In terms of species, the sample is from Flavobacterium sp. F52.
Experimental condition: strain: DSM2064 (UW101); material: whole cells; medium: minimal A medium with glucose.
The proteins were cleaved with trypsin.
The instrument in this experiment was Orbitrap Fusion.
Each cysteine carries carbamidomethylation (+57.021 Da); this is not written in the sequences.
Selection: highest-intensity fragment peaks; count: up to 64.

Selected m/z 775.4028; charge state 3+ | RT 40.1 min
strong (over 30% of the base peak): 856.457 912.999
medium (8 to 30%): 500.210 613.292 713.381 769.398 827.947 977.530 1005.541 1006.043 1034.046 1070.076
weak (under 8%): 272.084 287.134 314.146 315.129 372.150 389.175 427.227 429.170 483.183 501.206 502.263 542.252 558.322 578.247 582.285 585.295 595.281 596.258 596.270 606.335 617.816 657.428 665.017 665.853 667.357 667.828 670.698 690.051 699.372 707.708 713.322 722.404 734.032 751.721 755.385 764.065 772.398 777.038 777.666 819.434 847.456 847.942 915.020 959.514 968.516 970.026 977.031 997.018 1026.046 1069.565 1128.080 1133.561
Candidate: ADAGGQIGPNLTDDRWILGGGIK (confidence 90%)
Elemental formula: C101H162N30O33
Error: -2.4 ppm
Bonds covered: 11 of 22
Measured neutral mass: 2323.187 Da
Order not fixed by the main ion series: P9-N10, T12-W16, I17-K23
Fragment assignments:
287.134 a4
314.146 internal AGGQ
315.129 b4
372.150 b5
483.183 b6-NH3
500.210 b6
585.295 a7
595.281 b7-H2O
596.270 b7-NH3
606.335 y11-H2O^2+
613.292 b7
657.428 y7
665.853 y12^2+
713.381 y21^3+
722.404 y13^2+
751.721 y22^3+
769.398 prec-H2O^3+
819.434 y15-NH3^2+
827.947 y15^2+
847.456 y16-H2O^2+
847.942 y16-NH3^2+
856.457 y16^2+
912.999 y17^2+
968.516 y18-NH3^2+
977.031 y18^2+
977.530 y18^2+ 13C
997.018 y19-NH3^2+
1005.541 y19^2+
1006.043 y19^2+ 13C
1034.046 y20^2+
1069.565 y21^2+
1070.076 y21^2+ 13C